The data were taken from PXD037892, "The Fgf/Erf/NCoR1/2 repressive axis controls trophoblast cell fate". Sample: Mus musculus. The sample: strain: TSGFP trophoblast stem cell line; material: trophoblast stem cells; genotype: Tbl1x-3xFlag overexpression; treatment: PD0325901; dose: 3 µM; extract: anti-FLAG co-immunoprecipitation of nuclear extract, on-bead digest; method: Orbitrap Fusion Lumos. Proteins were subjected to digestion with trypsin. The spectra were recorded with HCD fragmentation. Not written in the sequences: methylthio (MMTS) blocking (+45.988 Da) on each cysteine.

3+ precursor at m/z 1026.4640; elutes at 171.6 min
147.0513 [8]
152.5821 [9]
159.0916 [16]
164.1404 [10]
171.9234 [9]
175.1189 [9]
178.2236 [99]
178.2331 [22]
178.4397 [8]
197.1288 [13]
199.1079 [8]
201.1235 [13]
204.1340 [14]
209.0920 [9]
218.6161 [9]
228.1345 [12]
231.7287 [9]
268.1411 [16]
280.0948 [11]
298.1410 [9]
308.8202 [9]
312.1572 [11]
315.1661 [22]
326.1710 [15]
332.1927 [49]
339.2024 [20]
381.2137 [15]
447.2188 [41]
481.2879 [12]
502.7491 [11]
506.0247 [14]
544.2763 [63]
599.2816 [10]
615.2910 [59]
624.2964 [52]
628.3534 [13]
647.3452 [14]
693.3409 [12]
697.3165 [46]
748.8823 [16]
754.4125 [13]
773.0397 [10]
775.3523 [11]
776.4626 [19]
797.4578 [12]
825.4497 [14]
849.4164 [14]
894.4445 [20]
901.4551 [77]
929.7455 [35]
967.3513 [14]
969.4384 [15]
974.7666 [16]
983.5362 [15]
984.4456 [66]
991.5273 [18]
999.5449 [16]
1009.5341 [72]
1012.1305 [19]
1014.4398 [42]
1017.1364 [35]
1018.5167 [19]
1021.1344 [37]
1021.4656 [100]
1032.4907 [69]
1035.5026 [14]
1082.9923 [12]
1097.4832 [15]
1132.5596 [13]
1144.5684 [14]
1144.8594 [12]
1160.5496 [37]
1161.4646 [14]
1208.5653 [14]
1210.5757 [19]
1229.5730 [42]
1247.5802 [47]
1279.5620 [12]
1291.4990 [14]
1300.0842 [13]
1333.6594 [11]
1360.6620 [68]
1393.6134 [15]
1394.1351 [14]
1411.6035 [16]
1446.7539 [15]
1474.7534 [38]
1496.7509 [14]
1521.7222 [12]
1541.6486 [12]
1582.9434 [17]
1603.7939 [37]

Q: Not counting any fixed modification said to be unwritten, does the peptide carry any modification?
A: Yes. Modification entry: oxidation on M18.

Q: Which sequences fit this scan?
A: RPNLFASDMQSLLENAEM[+15.9949]STESYDQGK
P(correct): 0.99
Competing matches: nothing close

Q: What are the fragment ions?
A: 204.1340 y2; 315.1661 y3-NH3; 332.1927 y3; 447.2188 y4; 481.2879 b4; 615.2910 b11-H2O^2; 624.2964 b11^2; 628.3534 b5; 697.3165 y6; 894.4445 b16^2; 901.4551 b8; 1014.4398 y9; 1032.4907 b9; 1132.5596 a10; 1160.5496 b10; 1161.4646 y10; 1229.5730 b11-H2O; 1247.5802 b11; 1360.6620 b12; 1411.6035 y13-CH4SO

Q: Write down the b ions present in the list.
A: b4, b5, b8, b9, b10, b11, b12 and b16.

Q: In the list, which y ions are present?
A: y2, y3, y4, y6, y9 and y10.